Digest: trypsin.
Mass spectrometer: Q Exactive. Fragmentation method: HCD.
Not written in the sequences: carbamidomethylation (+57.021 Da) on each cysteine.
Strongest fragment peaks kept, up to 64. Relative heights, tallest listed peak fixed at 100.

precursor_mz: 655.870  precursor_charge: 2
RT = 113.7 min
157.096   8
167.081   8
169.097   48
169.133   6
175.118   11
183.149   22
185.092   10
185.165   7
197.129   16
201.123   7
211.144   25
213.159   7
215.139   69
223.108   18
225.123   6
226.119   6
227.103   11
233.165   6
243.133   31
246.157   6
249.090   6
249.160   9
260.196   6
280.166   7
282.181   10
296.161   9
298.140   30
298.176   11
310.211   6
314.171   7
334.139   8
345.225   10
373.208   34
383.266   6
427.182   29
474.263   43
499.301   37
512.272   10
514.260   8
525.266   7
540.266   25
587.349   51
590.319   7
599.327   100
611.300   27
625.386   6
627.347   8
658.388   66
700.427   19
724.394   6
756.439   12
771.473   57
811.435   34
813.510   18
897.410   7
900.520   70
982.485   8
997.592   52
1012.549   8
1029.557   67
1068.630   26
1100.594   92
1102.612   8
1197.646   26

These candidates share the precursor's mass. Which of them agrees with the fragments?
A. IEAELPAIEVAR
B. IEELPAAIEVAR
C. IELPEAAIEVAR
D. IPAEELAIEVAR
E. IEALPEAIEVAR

Option D, IPAEELAIEVAR. Matched b and y ions stand at 11 for A, 10 for B, 10 for C, 16 for D and 11 for E.

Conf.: 99%
Marked peaks:
* 169.097 = int PA
* 175.118 = y1
* 183.149 = a2
* 211.144 = b2
* 215.139 = int EL-CO
* 225.123 = int EL-H2O
* 243.133 = int EL
* 246.157 = y2
* 282.181 = b3
* 296.161 = int ELA-H2O
* 298.140 = int PAE
* 314.171 = int ELA
* 345.225 = y3
* 427.182 = int PAEE
* 474.263 = y4
* 512.272 = a5
* 540.266 = b5
* 587.349 = y5
* 590.319 = y11-H2O 2+
* 599.327 = y11 2+
* 611.300 = int PAEELA
* 658.388 = y6
* 724.394 = b7
* 771.473 = y7
* 900.520 = y8
* 1029.557 = y9
* 1100.594 = y10
* 1197.646 = y11